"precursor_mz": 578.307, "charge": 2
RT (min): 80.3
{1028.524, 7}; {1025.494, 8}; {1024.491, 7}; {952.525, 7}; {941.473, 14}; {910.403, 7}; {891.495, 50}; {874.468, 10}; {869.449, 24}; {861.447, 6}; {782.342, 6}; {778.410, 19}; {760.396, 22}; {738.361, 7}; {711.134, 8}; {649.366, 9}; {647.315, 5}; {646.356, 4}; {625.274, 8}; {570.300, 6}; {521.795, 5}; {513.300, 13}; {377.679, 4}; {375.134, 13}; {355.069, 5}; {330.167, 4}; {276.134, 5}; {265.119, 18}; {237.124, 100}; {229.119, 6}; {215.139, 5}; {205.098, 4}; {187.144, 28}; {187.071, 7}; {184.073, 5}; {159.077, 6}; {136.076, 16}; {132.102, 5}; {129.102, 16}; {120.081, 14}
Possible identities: {"TYLEKFQNL": "confident"}
Formula: C54H82N12O16
Explained intensity: 53%
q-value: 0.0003
Protein match: Clusterin-associated protein 1 (CLUAP1, Q96AJ1)
Position in protein: 258-266
Annotation: 132.10 y1, 649.37 y5, 778.41 y6, 891.50 y7, 265.12 b2, 229.12 y2-NH3, 760.40 y6-H2O, 874.47 y7-NH3, 237.12 a2, 276.13 int(FQ), 120.08 Imm-F, 136.08 Imm-Y

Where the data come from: Organism of origin: Homo sapiens. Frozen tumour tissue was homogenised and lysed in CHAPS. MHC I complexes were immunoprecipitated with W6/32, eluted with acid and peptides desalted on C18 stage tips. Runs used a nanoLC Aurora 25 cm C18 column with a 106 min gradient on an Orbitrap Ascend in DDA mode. Experimental condition: material: primary tumor tissue (large intestine); clinical group: colorectal adenocarcinoma; extract: HLA class I peptides (W6/32 immunoprecipitation). Digestion protocol: none (no protease). Recorded on Orbitrap Ascend.